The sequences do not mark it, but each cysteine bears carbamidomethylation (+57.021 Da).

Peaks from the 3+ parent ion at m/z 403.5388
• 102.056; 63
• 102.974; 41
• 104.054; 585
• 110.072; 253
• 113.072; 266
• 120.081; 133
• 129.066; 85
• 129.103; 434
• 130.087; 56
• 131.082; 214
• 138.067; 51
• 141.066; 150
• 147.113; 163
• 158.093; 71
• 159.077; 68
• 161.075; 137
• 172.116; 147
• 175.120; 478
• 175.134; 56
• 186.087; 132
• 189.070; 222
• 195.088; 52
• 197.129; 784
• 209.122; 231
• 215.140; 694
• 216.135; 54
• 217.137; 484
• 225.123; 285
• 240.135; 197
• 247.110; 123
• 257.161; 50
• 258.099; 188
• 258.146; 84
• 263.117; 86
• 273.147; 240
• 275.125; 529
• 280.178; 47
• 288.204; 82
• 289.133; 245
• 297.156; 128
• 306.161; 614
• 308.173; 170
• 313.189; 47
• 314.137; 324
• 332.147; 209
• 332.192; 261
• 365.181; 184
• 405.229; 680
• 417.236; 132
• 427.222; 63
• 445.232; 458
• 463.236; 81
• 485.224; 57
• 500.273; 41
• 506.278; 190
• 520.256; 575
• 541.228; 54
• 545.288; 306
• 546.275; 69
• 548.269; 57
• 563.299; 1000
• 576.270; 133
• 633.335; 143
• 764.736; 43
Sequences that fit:
- HHGIMIGMGQK, 0.99
Elemental formula: C51H85N17O13S2; Calculated mass: 1207.5954 Da; Share of listed intensity explained: 33%; Bonds covered: 8 of 10; Organism: Neurospora crassa; Measured neutral mass: 1207.595 Da
Matched peaks: [(104.054, "Imm-M"), (110.072, "Imm-H"), (129.103, "y1-H2O"), (130.087, "y1-NH3"), (138.067, "b2++"), (147.113, "y1"), (257.161, "y2-H2O"), (258.146, "y2-NH3"), (275.125, "b2"), (308.173, "HGI internal"), (314.137, "b3-H2O"), (332.147, "b3"), (332.192, "y3"), (417.236, "a4"), (427.222, "b4-H2O"), (445.232, "b4"), (463.236, "y4"), (520.256, "y5"), (576.270, "b5"), (633.335, "y6")]

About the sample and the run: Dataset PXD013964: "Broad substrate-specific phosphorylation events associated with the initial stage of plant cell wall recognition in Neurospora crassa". Sample from Neurospora crassa. Conditions of this sample: strain: FGSC 2489; genotype: wild type; medium: Vogel's salts, pre-grown on 2% sucrose; treatment: cellobiose; dose: 0.5%; time: 2 minute. Digestion of the proteins employed trypsin. The mass spectrometer was Q Exactive.